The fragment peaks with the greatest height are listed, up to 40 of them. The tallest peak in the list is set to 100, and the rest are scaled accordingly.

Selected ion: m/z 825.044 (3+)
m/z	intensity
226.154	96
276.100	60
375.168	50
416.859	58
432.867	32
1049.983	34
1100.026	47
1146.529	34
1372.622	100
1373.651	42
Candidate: M[+15.9949]QVDQEEPKPEETQQAQAENK
P(correct): 60%
Neutral mass: 2472.110 Da
Marked peaks: 1372.62: y12 | 226.15: PK internal | 276.10: b2 | 375.17: b3 | 1146.53: y10 | 1049.98: y18^2

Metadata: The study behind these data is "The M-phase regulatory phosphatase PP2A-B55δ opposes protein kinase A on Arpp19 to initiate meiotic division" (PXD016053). The sample under study is from Xenopus laevis. The enzyme used for digestion was trypsin. Data were collected on Q Exactive Plus.